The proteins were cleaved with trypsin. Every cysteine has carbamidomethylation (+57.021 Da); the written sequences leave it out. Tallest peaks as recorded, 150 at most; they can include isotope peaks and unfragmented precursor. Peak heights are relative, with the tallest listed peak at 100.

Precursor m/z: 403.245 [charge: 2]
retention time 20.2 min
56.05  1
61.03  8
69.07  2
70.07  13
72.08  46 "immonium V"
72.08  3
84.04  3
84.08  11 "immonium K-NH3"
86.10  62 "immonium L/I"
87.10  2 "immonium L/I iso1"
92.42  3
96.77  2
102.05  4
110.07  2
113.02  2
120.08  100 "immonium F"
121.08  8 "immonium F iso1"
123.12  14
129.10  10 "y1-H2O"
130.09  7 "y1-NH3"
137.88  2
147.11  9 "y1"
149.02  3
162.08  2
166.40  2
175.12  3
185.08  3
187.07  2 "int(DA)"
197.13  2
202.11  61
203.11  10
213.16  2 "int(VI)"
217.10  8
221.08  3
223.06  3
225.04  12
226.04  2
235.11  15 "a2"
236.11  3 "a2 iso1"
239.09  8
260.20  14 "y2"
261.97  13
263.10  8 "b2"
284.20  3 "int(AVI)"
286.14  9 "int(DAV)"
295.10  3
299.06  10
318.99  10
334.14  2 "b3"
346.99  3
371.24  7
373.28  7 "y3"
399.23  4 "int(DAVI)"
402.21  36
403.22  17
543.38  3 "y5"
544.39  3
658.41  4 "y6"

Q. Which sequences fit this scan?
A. FDAVILK
How sure: almost certain

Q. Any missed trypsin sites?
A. No site was missed.

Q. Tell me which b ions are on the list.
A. b2 and b3.

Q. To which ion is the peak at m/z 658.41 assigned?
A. m/z 658.41 is due to y6, that is, the last 6 residues (DAVILK), charge 1+.

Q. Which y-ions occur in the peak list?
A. y1, y2, y3, y5 and y6.